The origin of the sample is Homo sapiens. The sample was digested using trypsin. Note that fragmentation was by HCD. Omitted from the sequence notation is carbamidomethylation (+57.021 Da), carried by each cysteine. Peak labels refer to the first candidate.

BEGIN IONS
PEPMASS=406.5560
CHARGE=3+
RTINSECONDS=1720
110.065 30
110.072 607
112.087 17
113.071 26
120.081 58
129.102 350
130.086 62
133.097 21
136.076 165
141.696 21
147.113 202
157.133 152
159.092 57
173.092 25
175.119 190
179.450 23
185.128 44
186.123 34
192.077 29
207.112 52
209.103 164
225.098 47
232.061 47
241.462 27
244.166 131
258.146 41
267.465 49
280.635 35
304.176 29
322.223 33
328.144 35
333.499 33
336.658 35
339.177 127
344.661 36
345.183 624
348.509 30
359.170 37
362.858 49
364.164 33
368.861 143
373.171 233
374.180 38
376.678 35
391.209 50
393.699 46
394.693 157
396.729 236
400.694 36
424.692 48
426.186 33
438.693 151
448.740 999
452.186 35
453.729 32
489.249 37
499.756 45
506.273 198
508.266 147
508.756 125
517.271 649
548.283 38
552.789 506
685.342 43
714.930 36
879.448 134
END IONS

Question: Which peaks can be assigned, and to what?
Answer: y1 +R = 175.119, y4 +PAY = 506.273, y7 2+ +SFR = 448.740, y8 2+ +H = 517.271, y8 3+ = 345.183, y9 2+ +A = 552.789, y9 3+ = 368.861, b2 +LA = 185.128, y4-NH3 = 489.249, y7-NH3 = 879.448, y8-H2O 2+ = 508.266, y8-NH3 2+ = 508.756, b3-H2O = 304.176, b4-H2O = 391.209, a2 = 157.133, AH internal = 209.103, HS internal = 225.098, H immonium = 110.072, R-NH3 immonium = 112.087, F immonium = 120.081, Y immonium = 136.076

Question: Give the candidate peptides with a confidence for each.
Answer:
  LAHSFRPAYR (prob. 0.99)